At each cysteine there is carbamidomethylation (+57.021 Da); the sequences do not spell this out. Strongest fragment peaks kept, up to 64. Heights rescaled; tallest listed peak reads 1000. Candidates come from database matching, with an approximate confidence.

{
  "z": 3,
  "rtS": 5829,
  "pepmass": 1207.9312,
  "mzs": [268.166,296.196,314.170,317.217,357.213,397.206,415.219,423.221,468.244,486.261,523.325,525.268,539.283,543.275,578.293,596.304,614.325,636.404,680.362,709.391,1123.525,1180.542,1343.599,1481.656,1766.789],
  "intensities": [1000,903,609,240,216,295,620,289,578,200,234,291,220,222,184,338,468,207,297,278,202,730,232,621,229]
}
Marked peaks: 268.166 -> b3-H2O+, 296.196 -> int(PVV), 1180.542 -> y12+, 415.219 -> b4+, 314.170 -> int(LEA), 468.244 -> b5-H2O+, 614.325 -> b7+, 596.304 -> b7-H2O+, 680.362 -> y6+, 397.206 -> b4-H2O+, 709.391 -> b8-H2O+, 317.217 -> y3+, 523.325 -> int(PVVLN), 1343.599 -> y13+, 1766.789 -> y17+, 539.283 -> b6-H2O+, 636.404 -> int(PVVLNL), 1123.525 -> y11+, 486.261 -> b5+
Proposed sequence: ATLEAAGITTPVVLNLQYNGDHYGPSSGDEYAAVK
Estimated probability: 90%
Error: +2.3 ppm; Intensity explained: 81%; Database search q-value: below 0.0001

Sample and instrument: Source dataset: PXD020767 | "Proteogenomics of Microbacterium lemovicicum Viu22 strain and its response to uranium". Organism: Microbacterium sp. LEw-1055. Digestion was done with trypsin. The measurements were made on Q Exactive HF.